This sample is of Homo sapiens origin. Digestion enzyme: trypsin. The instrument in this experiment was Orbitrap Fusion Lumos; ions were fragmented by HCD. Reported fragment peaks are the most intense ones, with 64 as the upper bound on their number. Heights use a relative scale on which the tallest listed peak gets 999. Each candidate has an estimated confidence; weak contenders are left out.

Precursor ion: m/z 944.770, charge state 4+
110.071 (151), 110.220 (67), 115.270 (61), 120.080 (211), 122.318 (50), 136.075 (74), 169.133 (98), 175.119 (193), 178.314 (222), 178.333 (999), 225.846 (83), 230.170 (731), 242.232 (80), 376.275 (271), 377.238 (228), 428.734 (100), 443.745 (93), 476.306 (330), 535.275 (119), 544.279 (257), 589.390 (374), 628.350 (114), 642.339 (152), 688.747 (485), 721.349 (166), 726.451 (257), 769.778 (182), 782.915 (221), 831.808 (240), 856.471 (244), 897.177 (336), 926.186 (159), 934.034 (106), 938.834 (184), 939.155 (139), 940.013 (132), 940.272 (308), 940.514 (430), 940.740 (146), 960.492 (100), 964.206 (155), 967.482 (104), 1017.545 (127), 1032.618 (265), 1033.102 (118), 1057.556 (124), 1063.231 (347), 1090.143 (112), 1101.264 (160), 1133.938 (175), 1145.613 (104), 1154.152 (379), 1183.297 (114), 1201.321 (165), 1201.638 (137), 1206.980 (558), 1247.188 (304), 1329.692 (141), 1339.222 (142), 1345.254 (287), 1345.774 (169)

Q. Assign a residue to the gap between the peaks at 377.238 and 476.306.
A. The observed gap, 99.068, agrees with the residue mass of valine (V), 99.068.

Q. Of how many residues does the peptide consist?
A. Peptide length = 24 residues.

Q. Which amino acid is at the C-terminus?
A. Lysine (K)

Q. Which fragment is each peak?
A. 376.28: y1 +K[TMT6plex], 1032.62: y11++, 688.75: y11+++, 1090.14: y12++ +D, 1154.15: y14++ +GA, 769.78: y14+++, 1247.19: y15++ +W, 831.81: y15+++, 1345.25: y17++ +PV, 897.18: y17+++, 926.19: y18+++ +S, 964.21: y19+++ +N, 1017.55: y20+++ +C[Carbamidomethyl], 1063.23: y21+++ +H, 1133.94: y23+++ +VI, 377.24: b1 +[TMT6plex]-F, 476.31: b2 +V, 589.39: b3 +I, 726.45: b4 +H, 443.75: b5++ +C[Carbamidomethyl], 544.28: b7++ +NS, 642.34: b9++ +PV, 535.28: b7-H2O++, 940.27: p-H2O++++, 940.51: p-NH3++++, 110.07: imm(H), 120.08: imm(F), 230.17: tag ion

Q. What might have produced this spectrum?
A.
1. [TMT6plex]-FVIHC[Carbamidomethyl]NSPVWGADK[TMT6plex]C[Carbamidomethyl]EELLEK[TMT6plex]TVK[TMT6plex] [0.99]

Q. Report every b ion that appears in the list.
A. b1, b2, b3, b4, b5, b7 and b9.